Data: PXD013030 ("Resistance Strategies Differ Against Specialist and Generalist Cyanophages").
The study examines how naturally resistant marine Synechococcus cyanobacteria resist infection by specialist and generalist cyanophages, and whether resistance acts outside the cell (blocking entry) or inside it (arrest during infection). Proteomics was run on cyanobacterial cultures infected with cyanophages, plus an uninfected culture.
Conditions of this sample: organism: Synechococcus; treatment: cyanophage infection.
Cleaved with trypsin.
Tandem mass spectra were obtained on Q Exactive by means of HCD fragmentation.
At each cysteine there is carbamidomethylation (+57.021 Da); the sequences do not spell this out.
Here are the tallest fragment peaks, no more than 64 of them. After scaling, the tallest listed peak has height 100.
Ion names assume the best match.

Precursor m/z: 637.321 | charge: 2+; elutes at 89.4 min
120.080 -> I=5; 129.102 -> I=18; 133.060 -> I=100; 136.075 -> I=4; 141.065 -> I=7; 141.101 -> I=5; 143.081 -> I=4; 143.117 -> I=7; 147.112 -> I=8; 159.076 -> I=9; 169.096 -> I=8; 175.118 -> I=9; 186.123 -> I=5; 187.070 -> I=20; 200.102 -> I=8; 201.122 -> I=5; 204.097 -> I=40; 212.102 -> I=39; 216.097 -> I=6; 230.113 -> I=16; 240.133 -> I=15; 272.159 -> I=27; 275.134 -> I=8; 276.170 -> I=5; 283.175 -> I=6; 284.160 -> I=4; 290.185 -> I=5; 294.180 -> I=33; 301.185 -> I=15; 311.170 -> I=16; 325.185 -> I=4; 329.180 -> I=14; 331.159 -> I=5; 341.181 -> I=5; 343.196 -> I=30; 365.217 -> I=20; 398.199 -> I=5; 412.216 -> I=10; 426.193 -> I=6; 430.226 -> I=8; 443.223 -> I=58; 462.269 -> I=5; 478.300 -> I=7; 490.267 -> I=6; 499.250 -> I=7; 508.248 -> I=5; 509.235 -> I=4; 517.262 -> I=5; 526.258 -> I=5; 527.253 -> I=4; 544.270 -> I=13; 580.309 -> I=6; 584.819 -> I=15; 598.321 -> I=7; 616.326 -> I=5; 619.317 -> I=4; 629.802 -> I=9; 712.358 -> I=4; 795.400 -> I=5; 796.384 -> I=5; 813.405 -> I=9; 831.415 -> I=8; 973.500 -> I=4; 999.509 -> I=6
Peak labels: 133.06 [y1], 204.10 [y2], 275.13 [y3], 443.22 [y5], 544.27 [y6], 159.08 [b2], 230.11 [b3], 329.18 [b4], 430.23 [b5], 517.26 [b6], 616.33 [b7], 831.42 [b9], 999.51 [b11], 187.07 [y2-NH3], 426.19 [y5-NH3], 526.26 [y6-H2O], 141.07 [b2-H2O], 212.10 [b3-H2O], 311.17 [b4-H2O], 412.22 [b5-H2O], 499.25 [b6-H2O], 598.32 [b7-H2O], 712.36 [b8-H2O], 813.41 [b9-H2O], 301.19 [a4], 141.10 [PA-CO internal], 143.08 [AA internal], 169.10 [PA internal], 201.12 [VT internal], 216.10 [NT internal], 240.13 [PAA internal], 272.16 [TAV internal], 341.18 [TPAA internal]
Ranking: {"GTAVTSVNTPAAAN": 0.99}
Mods: none; Molecular formula: C52H88N16O21; Cleavages seen: 11 of 13; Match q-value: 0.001; Peptide ends: one end was not made by the enzyme; Stretches of unproven order: G1-T2, P10-A11